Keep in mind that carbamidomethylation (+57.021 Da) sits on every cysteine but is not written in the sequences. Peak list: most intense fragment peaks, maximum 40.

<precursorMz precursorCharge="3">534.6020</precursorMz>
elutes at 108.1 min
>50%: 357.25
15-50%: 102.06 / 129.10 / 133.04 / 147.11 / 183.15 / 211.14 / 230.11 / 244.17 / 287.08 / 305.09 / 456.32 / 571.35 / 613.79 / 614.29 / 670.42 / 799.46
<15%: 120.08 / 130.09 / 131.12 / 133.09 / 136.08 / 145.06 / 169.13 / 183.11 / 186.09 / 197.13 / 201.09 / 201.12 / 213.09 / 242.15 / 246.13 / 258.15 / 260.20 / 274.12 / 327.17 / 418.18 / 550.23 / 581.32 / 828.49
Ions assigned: 147.11: y1 +K, 260.20: y2 +I, 357.25: y3 +P, 456.32: y4 +V, 571.35: y5 +D, 670.42: y6 +V, 799.46: y7 +E, 145.06: b2 +GS, 305.09: b3 +C, 418.18: b4 +I, 129.10: y1-H2O, 130.09: y1-NH3, 287.08: b3-H2O, 169.13: internal-VP-CO, 183.15: internal-PI-CO, 186.09: internal-AN, 197.13: internal-VP, 201.09: internal-AE, 211.14: internal-PI, 246.13: internal-CI-CO, 274.12: internal-CI, 102.06: Imm-E, 133.04: Imm-C(cam)
Shortlist:
- GSCIANAEEVDVPIK (firm)
Theoretical neutral mass: 1600.7767 Da | Mass error: +4.7 ppm | Explained intensity: 70% | Bonds covered: 10 of 14 | Protein: Ephrin type-B receptor 2 (EPHB2, P29323) | Protein positions: 224-238 | Neutral mass: 1600.784 Da | Order not shown by the fragments: G1-S2, A5-E8

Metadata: The sample under study is from Homo sapiens. Sample details: material: colorectal tissue, microdissected cells (FFPE); clinical group: adenoma. Digested with trypsin. Fragmentation technique: HCD.